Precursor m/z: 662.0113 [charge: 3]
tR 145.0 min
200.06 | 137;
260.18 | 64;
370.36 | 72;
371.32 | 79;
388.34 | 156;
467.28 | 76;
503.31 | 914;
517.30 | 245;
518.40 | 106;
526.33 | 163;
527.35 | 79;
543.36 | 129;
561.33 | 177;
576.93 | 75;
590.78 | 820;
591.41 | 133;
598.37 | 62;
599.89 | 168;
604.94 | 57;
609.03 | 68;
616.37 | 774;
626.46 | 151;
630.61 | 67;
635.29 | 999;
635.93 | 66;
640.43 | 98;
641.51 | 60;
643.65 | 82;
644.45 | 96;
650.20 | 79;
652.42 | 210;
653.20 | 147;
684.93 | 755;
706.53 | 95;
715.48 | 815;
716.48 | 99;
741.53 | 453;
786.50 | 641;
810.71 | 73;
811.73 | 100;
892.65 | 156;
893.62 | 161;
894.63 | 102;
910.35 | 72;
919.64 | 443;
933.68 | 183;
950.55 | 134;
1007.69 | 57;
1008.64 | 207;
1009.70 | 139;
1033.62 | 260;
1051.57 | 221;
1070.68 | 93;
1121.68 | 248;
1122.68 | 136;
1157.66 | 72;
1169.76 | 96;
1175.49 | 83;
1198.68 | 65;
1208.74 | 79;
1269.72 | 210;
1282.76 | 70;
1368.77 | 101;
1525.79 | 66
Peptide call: (carb)-RPFVYDETFAVLDQLK (60%); or another sequence or form (40%)
Marked peaks: 260.18 is y2+; 388.34 is y3+; 503.31 is y4+; 616.37 is y5+; 715.48 is y6+; 786.50 is y7+; 933.68 is y8+; 467.28 is y8++; 200.06 is b1+; 543.36 is b4+; 706.53 is b5+; 950.55 is b7+; 1051.57 is b8+; 1198.68 is b9+; 599.89 is b9++; 1269.72 is b10+; 635.29 is b10++; 1368.77 is b11+; 684.93 is b11++; 741.53 is b12++; 919.64 is b15++; 370.36 is y3-H2O+; 371.32 is y3-NH3+; 598.37 is y5-H2O+; 1033.62 is b8-H2O+; 517.30 is b8-H2O++; 590.78 is b9-H2O++; 626.46 is b10-H2O++; 526.33 is b8++ or b4-NH3+; 716.48 is y6+ isotope

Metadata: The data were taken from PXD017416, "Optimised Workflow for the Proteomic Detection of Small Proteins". The biological material was derived from Bacillus subtilis subsp. subtilis str. 168. The proteins had been digested by trypsin. Spectra were acquired by CID fragmentation. Fragment masses are of low resolution, good to about 0.5 m/z.